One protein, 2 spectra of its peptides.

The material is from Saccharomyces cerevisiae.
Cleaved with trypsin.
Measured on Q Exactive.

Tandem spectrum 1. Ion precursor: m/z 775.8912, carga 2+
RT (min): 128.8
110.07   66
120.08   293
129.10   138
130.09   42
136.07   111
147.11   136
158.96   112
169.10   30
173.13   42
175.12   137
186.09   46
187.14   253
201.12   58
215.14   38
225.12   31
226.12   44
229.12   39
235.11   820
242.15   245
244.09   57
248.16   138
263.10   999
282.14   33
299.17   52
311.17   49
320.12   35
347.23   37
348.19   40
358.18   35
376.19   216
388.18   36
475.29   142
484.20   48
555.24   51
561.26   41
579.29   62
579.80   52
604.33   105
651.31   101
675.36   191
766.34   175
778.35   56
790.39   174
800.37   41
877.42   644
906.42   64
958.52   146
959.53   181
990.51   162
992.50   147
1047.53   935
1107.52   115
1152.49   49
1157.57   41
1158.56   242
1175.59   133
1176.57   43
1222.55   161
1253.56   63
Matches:
1) DFLQGLSDAEQVTK | 0.99
Interpreted peaks: {"b2": 263.10, "y10": 1047.53, "a2": 235.11, "y8": 877.42, "imm F": 120.08, "int. LQ": 242.15, "y11-17": 1158.56, "b3": 376.19, "y6": 675.36, "y7": 790.39, "y9": 990.51, "y4": 475.29, "y2": 248.16, "y1-18": 129.10, "y1": 147.11, "y11": 1175.59, "y5": 604.33, "y11-18(2+)": 579.29, "int. LS": 201.12, "int. LQG": 299.17, "int. QG": 186.09, "y1-17": 130.09, "int. LS-28": 173.13, "b5": 561.26, "y11-18": 1157.57, "a3": 348.19, "y3": 347.23, "b3-18": 358.18}

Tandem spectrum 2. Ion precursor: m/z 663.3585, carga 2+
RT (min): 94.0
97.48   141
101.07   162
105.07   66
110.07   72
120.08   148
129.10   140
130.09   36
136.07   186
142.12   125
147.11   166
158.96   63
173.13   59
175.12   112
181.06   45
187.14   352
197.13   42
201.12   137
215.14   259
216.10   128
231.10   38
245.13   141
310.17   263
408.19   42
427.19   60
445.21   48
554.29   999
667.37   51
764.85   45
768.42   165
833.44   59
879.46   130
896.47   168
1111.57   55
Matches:
1) ITSQQTIPFYK | 0.99
Interpreted peaks: {"y4": 554.29, "a2": 187.14, "y2": 310.17, "b2": 215.14, "imm Y": 136.07, "y7": 896.47, "y1": 147.11, "y6": 768.42, "imm Q": 101.07, "imm F": 120.08, "int. PF": 245.13, "y1-18": 129.10, "y7-17": 879.46, "int. SQ": 216.10, "y9": 1111.57, "y5": 667.37, "b2-18": 197.13, "int. PFY": 408.19, "y1-17": 130.09}

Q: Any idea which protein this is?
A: E3 ubiquitin-protein ligase UBR1 (UBR1, P19812).